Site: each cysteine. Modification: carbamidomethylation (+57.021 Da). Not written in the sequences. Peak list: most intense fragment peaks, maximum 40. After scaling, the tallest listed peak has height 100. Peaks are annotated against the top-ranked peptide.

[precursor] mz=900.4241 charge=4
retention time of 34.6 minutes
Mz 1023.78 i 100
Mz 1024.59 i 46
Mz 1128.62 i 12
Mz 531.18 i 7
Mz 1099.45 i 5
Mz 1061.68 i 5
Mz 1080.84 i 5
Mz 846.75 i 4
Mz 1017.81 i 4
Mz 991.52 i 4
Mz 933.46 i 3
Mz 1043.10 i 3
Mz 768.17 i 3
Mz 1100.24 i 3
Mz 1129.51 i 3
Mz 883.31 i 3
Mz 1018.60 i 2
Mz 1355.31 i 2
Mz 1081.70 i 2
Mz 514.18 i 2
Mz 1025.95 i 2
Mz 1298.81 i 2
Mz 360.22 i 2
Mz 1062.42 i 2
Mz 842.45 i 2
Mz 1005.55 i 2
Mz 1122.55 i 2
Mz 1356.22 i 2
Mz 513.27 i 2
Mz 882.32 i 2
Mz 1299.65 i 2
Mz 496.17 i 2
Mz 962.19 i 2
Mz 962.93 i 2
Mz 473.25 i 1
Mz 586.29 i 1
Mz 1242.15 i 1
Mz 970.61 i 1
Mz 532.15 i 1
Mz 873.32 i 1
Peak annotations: y_4 (360.22) | y_27 3+ (933.46) | y_30 3+ (1023.78) | y_33 3+ (1128.62) | b_5 (531.18) | b_5-NH3 (514.18) | b_5 isotope (532.15)
Possible peptides:
1. SESNLPSSSSSESGPHRPCLKEDAGEDTALLGAGR (prob. 90%)
Mods: only the fixed ones | Elemental formula: C145H236N46O59S | Precursor error: +2.0 ppm | Share of listed intensity explained: 50% | Cleavages seen: 4 of 34 | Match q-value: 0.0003 | Protein: E3 ubiquitin-protein ligase RNF149 (Rnf149, Q3U2C5) | Protein's organism: Mus musculus | Residues whose order the peaks leave open: S1-E2, S3-L5, P6-S8, S9-L31, G32-R35

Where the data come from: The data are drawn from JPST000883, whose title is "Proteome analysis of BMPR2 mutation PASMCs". Sampled organism(s): Mus musculus. The study examines how deleting PERK changes the proteome of pulmonary artery smooth muscle cells carrying a BMPR2 mutation under hypoxia. Cells with conditional PERK knockout are compared with PERK-intact cells, all under hypoxia. Sample conditions: material: pulmonary artery smooth muscle cells; genotype: BMPR2 mutant, PERK conditional knockout; treatment: hypoxia. Enzymatic digestion was performed using trypsin. MS instrument: Orbitrap Fusion ETD. Fragments were measured at unit resolution, so match them within 0.5 m/z.